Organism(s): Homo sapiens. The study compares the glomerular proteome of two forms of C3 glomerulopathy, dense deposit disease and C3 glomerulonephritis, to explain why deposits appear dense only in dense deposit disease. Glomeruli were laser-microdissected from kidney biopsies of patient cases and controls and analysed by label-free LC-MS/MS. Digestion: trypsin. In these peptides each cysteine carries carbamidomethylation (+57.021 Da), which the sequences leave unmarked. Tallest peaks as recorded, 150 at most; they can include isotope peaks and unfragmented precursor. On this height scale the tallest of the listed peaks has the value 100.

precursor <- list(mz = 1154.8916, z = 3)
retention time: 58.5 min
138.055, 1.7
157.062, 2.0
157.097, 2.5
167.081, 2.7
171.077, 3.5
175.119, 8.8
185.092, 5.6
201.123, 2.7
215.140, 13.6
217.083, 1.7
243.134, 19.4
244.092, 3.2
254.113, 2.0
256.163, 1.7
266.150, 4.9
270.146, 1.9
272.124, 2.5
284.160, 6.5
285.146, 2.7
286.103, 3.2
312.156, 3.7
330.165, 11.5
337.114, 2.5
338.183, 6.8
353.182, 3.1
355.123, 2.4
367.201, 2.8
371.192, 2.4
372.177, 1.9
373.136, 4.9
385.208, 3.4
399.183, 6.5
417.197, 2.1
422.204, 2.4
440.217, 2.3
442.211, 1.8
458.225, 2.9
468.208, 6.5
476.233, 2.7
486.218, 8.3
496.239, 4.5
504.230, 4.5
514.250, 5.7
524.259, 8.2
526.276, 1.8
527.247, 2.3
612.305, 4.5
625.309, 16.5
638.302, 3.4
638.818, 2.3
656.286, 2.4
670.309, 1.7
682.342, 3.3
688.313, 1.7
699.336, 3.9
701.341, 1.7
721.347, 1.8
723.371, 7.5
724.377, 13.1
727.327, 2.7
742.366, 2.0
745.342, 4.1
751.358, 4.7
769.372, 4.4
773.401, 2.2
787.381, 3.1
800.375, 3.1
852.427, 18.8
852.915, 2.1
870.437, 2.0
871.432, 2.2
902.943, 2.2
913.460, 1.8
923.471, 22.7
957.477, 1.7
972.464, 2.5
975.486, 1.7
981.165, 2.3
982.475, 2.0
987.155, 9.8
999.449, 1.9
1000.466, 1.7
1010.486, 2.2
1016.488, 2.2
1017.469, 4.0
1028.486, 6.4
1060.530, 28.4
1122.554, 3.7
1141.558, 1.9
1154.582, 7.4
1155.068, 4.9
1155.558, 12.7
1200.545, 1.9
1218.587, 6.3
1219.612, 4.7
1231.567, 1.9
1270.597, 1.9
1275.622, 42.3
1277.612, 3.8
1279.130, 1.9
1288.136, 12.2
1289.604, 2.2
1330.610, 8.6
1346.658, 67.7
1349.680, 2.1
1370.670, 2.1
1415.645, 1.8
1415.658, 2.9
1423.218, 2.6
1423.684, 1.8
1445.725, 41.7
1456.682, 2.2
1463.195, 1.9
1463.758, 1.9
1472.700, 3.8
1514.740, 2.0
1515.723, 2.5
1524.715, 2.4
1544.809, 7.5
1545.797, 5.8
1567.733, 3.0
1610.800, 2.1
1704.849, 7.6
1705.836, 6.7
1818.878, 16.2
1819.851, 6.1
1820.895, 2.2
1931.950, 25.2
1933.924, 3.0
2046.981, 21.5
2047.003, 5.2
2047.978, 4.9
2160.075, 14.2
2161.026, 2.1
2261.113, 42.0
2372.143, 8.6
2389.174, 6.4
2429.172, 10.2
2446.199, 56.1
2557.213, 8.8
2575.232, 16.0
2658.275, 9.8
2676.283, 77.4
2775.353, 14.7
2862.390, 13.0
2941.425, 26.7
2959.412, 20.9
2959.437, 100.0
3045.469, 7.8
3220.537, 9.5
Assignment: IESSSPSVTEGQTLDLNCVVAGSAHAQVTWYR
Chance of being right: 0.99
Other candidates: none close
PTMs: only the fixed ones
Calculated mass: 3461.6521 Da
Matched intensity: 77%
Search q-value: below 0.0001
Protein's organism: Homo sapiens
Neutral mass: 3461.653 Da
Stretches of unproven order: I1-E2, S23-A24
Explained peaks:
157.097 → int SP-CO
167.081 → int SP-H2O
175.119 → y1
185.092 → int SP
201.123 → int VT
215.140 → a2
217.083 → int ES
243.134 → b2
254.113 → int SSP-H2O
266.150 → int PSV-H2O
272.124 → int SSP
284.160 → int PSV
312.156 → b3-H2O
330.165 → b3
338.183 → y2
371.192 → int SPSV
385.208 → int PSVT
399.183 → b4-H2O
417.197 → b4
458.225 → int QTLD
476.233 → a5
486.218 → b5-H2O
504.230 → b5
514.250 → int PSVTE
524.259 → y3
625.309 → y4
670.309 → b7-H2O
688.313 → b7
723.371 → y13²⁺
724.377 → y5
769.372 → b8-H2O
787.381 → b8
852.427 → y6
852.915 → y15²⁺
923.471 → y7
957.477 → y17-H2O²⁺
1017.469 → b10
1060.530 → y8
1122.554 → y20-NH3²⁺
1218.587 → y10
1270.597 → b25²⁺
1275.622 → y11
1279.130 → y23-H2O²⁺
1288.136 → y23²⁺
1346.658 → y12
1445.725 → y13
1514.740 → y28-H2O²⁺
1544.809 → y14
1704.849 → y15
1818.878 → y16
1931.950 → y17
2046.981 → y18
2047.978 → y18 13C
2160.075 → y19
2261.113 → y20
2372.143 → y21-NH3
2389.174 → y21
2429.172 → y22-NH3
2446.199 → y22
2557.213 → y23-H2O
2575.232 → y23
2658.275 → y24-H2O
2676.283 → y24
2775.353 → y25
2862.390 → y26
2941.425 → y27-H2O
2959.437 → y27
3220.537 → y30